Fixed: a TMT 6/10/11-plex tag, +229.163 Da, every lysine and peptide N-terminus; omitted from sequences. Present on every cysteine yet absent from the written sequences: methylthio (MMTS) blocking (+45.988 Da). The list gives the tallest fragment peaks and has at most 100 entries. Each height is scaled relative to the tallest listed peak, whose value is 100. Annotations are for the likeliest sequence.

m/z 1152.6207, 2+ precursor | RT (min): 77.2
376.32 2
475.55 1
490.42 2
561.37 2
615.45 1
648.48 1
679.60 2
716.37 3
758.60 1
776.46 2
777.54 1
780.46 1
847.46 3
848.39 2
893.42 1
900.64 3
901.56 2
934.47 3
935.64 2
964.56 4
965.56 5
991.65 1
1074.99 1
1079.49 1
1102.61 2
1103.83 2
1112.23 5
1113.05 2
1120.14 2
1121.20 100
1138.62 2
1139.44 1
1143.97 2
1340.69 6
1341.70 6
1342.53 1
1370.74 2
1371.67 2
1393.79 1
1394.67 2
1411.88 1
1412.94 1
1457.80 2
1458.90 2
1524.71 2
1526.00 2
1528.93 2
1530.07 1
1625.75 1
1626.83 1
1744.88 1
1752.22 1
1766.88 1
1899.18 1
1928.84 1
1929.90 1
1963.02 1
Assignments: y1 (376.32), y5 (780.46), y7 (964.56), y11 (1370.74), y12 (1457.80), b5 (776.46), b6 (847.46), b7 (934.47), b9 (1138.62), b11 (1340.69), b13 (1524.71), b5 13C (777.54), b6 13C (848.39), b7 13C (935.64), b9 13C (1139.44), b11 13C (1341.70), y11 13C (1371.67), y12 13C (1458.90)
Candidate peptides:
1) IFASQASGFSDALTGM[+15.9949]VK 99%
Mods: oxidation on M16 | Theoretical neutral mass: 2303.2237 Da | Precursor error: +1.4 ppm | Intensity explained: 21% | Backbone bonds with an ion: 7 of 17 | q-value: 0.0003 | Protein's organism: Homo sapiens | Measured neutral mass: 2303.227 Da

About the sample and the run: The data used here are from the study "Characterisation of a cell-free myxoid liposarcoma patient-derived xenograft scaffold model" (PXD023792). Organism: Homo sapiens. The protease used was trypsin. Instrument: Orbitrap Fusion (fragmentation by CID). Fragment m/z values are accurate only to about 0.5.